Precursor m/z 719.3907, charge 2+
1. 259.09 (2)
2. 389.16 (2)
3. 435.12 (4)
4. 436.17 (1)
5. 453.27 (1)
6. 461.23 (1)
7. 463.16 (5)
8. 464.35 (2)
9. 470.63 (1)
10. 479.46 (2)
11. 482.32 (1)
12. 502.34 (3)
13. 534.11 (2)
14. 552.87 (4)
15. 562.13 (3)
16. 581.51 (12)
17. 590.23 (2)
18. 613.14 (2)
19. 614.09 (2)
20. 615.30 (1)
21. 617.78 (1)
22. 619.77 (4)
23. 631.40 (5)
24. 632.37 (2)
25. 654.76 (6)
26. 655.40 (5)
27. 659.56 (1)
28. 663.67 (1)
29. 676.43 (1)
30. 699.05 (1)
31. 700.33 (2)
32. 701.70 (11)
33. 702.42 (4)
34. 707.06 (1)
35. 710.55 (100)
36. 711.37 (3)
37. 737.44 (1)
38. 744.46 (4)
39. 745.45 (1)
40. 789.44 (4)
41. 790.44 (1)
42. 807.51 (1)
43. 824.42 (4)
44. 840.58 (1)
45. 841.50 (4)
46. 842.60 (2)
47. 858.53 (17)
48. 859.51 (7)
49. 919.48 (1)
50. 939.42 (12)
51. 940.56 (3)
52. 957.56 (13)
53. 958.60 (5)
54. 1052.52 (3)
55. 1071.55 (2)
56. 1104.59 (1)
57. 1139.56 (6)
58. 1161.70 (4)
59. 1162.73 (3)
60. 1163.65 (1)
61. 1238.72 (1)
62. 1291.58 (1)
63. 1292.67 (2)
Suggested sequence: EFGFVNLELNKK - 0.99
Chemical formula: C67H104N16O19
Theoretical neutral mass: 1436.7664 Da
Explained intensity: 66%
Bonds covered: 7 of 11
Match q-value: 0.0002
Neutral mass: 1436.767 Da
Fragment assignments: 502.34 y4; 631.40 y5; 744.46 y6; 858.53 y7; 957.56 y8; 552.87 y9++; 1161.70 y10; 581.51 y10++; 841.50 y7-NH3; 259.09 b2-H2O; 463.16 b4-H2O; 562.13 b5-H2O; 789.44 b7-H2O; 710.55 prec-H2O++; 464.35 b4-H2O iso1; 632.37 y5 iso1; 745.45 y6 iso1; 842.60 y7-NH3 iso1; 859.51 y7 iso1; 958.60 y8 iso1; 1162.73 y10 iso1

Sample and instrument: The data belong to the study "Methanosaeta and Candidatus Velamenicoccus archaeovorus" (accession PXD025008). Experimental condition: run type: fraction series; organism: Methanosaeta and Candidatus Velamenicoccus archaeovorus (enrichment culture); material: cells; medium: methanogenic medium with limonene as carbon source; extract: 10 000 S pellet (10kS cells); fraction: gel slice 01. The protease used was trypsin. For these measurements the instrument was LTQ Orbitrap Velos and fragmentation was done by CID. Expect fragment mass errors of up to 0.5 m/z.